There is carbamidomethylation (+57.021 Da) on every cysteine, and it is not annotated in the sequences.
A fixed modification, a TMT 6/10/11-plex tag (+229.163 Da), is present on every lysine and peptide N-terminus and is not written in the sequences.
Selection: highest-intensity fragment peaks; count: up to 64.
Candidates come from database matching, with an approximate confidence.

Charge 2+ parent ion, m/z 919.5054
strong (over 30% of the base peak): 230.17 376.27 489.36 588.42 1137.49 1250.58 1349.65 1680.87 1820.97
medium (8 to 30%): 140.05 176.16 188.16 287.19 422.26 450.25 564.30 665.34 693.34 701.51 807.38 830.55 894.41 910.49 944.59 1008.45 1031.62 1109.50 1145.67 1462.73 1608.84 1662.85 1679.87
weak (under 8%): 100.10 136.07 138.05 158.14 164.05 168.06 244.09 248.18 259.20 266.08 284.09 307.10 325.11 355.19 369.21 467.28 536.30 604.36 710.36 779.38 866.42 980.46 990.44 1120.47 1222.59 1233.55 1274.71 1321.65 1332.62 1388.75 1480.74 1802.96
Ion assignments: {"tag ion": 230.17, "y(1)": 376.27, "b(8)": 1137.49, "y(2)": 489.36, "y(3)": 588.42, "b(9)": 1250.58, "b(10)": 1349.65, "b(4)": 693.34, "b(5)": 807.38, "b(1)": 287.19, "b(3)": 564.30, "y(4)": 701.51, "b(2)": 450.25, "parent-H2O++": 910.49, "b(11)": 1462.73, "b(7)": 1008.45, "a(2)": 422.26, "a(4)": 665.34, "b(6)": 894.41, "a(8)": 1109.50, "y(8)": 1145.67, "y(7)": 1031.62, "y(6)": 944.59, "y(5)": 830.55, "y(10)": 1388.75, "a(9)": 1222.59, "b(8)-NH3": 1120.47, "b(9)-NH3": 1233.55, "a(6)": 866.42, "a(1)": 259.20, "b(10)-NH3": 1332.62, "y(9)": 1274.71, "a(3)": 536.30, "int. NE": 244.09, "a(5)": 779.38, "a(7)": 980.46, "imm Y": 136.07, "a(10)": 1321.65, "b(7)-H2O": 990.44}
Candidate: GYNENSNEIVLK [99%]
Elemental formula: C75[13C]8H134N18[15N]2O26
Monoisotopic mass: 1836.9987 Da
Error: -1.3 ppm
Backbone bonds with an ion: 11 of 11
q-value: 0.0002
From protein: Uncharacterized protein (NEMVEDRAFT_v1g208719, A7S971)
Residues: 337-348
Organism: Nematostella vectensis
Measured neutral mass: 1836.996 Da
Order not fixed by the main ion series: none

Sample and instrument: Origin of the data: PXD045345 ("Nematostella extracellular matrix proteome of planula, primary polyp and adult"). The sample was prepared from Nematostella vectensis. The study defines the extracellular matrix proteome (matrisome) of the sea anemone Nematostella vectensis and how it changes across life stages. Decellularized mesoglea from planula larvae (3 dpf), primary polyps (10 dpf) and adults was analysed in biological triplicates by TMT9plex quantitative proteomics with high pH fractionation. Protein digestion was performed with trypsin. The measurements were made on Q Exactive.